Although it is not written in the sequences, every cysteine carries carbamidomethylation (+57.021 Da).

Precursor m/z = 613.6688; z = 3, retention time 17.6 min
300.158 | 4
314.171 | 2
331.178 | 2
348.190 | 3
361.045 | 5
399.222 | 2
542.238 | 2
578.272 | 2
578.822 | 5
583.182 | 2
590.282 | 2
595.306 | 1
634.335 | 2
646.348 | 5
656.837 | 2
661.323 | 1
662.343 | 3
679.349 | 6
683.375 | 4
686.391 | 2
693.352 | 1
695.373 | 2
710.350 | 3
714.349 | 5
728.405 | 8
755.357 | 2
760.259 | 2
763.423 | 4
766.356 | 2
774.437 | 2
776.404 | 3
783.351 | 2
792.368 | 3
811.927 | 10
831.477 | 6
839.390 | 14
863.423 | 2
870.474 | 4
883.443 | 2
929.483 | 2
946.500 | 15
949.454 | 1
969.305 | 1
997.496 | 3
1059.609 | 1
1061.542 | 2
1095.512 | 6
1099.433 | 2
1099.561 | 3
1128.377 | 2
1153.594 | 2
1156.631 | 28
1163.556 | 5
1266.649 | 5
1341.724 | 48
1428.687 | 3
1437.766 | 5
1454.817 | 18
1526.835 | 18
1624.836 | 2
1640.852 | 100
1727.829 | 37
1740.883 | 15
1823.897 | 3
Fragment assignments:
1640.852  y16
1341.724  y13
1156.631  y11
1454.817  y14
946.500  y9
811.927  y16-H2O 2+
831.477  y8
578.822  y11 2+
1437.766  y14-NH3
646.348  y6
763.423  y15 2+
870.474  y17 2+
683.375  b7
300.158  int. DAL
348.190  y3
662.343  y13-H2O 2+
314.171  b3
929.483  y9-NH3
634.335  y12-NH3 2+
774.437  y7
Rank 1: VVDALGQPIDGKGQINSK
Match probability: 99%
Modified residues: none; Elemental formula: C79H135N23O27; Cleavages seen: 11 of 17; Protein: ATP synthase subunit alpha (atp1, A0A222AK68); Position in protein: 105-122; Species: Phytophthora nicotianae; Order not fixed by the main ion series: G6-Q7, P8-I9, G13-I15, N16-K18

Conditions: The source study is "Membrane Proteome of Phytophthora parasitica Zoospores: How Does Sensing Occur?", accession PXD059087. The sample under study is from Phytophthora nicotianae. Sample conditions: material: zoospore flagella membrane fraction; time: zoospore stage; medium: V8 liquid medium, then 2% water agar for 7 days, zoospores released in water; extract: membrane-enriched (Mem-PER), SDS-PAGE gel band in-gel tryptic digest. Protease used: trypsin. Acquired on timsTOF Pro.